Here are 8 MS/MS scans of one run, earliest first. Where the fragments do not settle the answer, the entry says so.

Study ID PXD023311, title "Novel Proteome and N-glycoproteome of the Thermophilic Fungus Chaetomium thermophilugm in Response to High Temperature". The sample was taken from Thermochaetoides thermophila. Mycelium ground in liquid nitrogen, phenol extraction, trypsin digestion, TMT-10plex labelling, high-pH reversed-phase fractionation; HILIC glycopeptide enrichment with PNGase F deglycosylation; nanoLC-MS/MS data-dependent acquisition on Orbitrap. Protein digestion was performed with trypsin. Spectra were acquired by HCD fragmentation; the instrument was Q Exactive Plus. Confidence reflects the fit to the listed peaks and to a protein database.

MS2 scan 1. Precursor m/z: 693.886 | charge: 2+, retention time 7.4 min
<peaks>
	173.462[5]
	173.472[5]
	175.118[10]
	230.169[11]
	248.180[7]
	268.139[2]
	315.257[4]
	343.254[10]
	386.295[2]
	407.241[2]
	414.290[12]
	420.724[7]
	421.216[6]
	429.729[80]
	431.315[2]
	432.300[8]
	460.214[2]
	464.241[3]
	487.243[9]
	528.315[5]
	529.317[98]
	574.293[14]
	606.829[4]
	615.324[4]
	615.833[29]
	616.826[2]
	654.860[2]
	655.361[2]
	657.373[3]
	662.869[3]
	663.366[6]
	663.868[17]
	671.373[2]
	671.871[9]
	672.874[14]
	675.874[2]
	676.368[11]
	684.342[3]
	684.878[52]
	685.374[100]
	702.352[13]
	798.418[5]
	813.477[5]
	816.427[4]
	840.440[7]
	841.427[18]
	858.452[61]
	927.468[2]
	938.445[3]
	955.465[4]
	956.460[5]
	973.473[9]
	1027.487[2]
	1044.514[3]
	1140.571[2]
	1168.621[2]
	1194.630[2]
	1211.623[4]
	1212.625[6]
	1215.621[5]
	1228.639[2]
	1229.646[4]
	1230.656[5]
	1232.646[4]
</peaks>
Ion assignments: 175.118 y1; 230.169 cleaved tag; 315.257 a1; 343.254 b1; 386.295 a2; 407.241 b6++; 414.290 b2; 420.724 y8-H2O++; 421.216 y8-NH3++; 429.729 y8++; 487.243 y9++; 529.317 b3; 574.293 y5; 606.829 b10++; 657.373 b5; 684.878 precursor-H2O++; 685.374 precursor-NH3++; 813.477 b6; 840.440 y8-H2O; 841.427 y8-NH3; 858.452 y8; 955.465 y9-H2O; 956.460 y9-NH3; 973.473 y9; 1027.487 y10-NH3; 1044.514 y10; 1194.630 b10-H2O
Candidate: [TMT6plex]-LADAGRERGGR
Match confidence: 0.35
Close rivals: anything else [0.65]

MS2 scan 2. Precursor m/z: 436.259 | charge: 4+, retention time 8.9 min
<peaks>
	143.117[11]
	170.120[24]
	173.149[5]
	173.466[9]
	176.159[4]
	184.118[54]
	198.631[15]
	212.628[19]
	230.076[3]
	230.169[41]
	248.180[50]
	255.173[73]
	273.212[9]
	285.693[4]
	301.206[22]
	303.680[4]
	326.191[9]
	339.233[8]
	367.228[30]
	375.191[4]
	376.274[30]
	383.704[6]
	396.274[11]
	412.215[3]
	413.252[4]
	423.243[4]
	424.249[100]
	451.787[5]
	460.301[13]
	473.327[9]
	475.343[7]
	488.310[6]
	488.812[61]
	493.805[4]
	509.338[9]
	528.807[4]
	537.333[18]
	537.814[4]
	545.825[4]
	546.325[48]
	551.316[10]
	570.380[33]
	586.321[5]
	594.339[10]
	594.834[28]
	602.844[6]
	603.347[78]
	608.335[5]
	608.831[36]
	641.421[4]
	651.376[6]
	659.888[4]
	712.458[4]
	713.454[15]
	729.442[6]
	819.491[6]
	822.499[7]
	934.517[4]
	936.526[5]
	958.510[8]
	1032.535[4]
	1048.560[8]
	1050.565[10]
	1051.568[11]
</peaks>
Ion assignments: -
Candidate: none found

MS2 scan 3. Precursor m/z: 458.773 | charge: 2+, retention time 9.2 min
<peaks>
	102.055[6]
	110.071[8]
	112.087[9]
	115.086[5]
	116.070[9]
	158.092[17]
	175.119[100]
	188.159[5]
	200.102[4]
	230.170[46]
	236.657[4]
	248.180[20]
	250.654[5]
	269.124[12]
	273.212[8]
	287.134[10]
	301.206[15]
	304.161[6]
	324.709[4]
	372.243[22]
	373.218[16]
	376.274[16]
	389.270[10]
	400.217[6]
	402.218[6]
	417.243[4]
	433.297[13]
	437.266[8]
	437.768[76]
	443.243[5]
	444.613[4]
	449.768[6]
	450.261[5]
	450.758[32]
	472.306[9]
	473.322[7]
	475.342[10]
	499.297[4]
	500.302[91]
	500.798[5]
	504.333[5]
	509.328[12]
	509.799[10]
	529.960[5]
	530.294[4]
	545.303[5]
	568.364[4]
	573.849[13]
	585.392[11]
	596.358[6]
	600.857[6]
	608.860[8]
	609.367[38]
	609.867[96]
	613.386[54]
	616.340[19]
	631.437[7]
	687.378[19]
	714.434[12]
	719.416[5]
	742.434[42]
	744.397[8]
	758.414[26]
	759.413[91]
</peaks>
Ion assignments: 102.055 imm(E); 112.087 imm(R-NH3); 158.092 y1-NH3; 175.119 y1; 200.102 int AGA; 230.170 cleaved tag; 273.212 a1; 287.134 y2-NH3; 301.206 b1; 304.161 y2; 372.243 b2; 400.217 y3-NH3; 417.243 y3; 449.768 precursor-H2O++; 450.261 precursor-NH3++; 472.306 a4; 500.302 b4; 545.303 y5; 585.392 a5; 613.386 b5; 616.340 y6; 714.434 a6; 742.434 b6
Candidate: [TMT6plex]-AAGALER
Match confidence: 0.50
Close rivals: anything else [0.50]

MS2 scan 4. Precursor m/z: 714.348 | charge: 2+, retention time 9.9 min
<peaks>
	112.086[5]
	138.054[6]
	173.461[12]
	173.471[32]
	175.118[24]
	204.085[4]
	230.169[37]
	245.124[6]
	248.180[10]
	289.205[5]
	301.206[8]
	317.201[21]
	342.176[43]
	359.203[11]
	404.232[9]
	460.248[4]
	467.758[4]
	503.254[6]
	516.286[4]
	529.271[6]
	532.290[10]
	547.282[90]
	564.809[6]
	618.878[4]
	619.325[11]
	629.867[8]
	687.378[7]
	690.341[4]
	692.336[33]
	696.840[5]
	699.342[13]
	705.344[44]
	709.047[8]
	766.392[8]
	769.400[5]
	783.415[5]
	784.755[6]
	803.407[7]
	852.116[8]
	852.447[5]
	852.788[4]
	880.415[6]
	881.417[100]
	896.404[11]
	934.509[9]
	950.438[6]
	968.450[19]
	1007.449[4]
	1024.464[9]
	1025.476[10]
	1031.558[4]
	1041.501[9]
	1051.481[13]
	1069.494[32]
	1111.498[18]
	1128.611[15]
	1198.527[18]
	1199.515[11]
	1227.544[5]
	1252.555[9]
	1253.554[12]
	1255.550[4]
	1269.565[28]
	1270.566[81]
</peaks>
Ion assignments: -
Candidate: not identified

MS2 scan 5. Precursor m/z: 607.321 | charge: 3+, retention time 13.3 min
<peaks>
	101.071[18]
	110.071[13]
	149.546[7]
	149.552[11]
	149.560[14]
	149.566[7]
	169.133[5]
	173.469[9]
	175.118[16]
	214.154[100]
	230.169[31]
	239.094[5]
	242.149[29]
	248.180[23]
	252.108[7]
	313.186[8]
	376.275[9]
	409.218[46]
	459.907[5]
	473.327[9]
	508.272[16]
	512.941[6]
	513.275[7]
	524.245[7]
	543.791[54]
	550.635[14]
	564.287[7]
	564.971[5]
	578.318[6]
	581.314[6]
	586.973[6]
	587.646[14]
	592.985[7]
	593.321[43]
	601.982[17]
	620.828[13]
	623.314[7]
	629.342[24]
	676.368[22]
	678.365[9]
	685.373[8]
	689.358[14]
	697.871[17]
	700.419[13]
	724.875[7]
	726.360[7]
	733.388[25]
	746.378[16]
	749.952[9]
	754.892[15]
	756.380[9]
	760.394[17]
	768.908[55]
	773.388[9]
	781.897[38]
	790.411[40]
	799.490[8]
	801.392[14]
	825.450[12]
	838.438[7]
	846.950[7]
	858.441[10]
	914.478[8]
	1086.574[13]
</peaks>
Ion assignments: -
Candidate: unknown

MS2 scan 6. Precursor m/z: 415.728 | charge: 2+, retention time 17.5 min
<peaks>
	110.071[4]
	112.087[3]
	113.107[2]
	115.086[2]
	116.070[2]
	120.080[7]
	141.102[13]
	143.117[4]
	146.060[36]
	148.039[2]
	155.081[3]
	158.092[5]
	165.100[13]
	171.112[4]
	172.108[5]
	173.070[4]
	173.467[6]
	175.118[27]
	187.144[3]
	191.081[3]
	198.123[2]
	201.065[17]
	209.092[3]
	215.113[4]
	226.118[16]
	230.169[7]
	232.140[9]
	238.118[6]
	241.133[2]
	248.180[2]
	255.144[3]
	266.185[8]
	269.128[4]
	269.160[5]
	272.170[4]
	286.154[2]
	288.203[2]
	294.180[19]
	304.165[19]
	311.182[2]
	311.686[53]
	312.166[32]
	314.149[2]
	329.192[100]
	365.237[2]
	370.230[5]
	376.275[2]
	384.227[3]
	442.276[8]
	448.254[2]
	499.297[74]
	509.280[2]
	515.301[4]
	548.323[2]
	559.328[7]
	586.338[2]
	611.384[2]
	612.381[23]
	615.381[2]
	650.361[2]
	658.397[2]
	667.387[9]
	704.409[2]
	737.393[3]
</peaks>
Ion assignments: -
Candidate: no confident match

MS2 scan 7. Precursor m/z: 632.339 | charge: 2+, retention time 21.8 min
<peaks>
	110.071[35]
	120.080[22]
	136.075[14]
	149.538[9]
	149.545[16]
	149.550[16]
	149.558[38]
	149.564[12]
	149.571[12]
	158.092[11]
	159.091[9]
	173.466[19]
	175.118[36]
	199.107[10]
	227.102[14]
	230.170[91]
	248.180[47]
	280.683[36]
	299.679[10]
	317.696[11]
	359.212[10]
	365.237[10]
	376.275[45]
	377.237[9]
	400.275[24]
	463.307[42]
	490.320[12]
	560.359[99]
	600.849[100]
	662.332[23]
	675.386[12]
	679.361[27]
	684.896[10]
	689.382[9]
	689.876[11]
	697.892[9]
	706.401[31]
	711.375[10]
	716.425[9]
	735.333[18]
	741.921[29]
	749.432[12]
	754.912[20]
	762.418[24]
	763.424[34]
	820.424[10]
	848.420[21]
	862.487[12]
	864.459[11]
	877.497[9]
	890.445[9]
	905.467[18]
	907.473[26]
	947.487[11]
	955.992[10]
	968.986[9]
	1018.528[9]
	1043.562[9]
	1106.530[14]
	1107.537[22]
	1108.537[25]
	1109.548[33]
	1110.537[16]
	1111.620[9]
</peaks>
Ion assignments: 158.092 y1-NH3; 175.118 y1; 230.170 cleaved tag; 359.212 b1; 735.333 b5; 820.424 a6; 848.420 b6; 905.467 y9; 947.487 b7; 1018.528 b8
Candidate: [TMT6plex]-EGMMGIVAAR
Match confidence: 0.85
Close rivals: anything else [0.15]

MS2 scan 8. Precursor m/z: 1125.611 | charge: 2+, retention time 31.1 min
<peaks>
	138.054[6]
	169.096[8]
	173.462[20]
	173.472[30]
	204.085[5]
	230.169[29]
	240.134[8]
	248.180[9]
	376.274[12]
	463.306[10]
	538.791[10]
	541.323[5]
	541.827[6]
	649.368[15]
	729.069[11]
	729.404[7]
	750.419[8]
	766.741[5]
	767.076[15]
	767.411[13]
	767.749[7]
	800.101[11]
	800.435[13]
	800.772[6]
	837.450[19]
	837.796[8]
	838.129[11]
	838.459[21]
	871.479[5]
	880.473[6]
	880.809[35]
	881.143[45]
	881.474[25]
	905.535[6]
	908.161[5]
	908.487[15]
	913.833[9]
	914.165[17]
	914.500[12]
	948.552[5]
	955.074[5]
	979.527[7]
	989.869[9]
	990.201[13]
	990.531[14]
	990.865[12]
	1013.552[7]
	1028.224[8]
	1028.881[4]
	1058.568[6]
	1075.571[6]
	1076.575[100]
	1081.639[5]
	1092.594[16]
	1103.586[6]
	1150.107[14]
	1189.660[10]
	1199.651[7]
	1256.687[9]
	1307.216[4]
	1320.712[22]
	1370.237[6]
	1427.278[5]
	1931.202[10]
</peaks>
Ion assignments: -
Candidate: not identified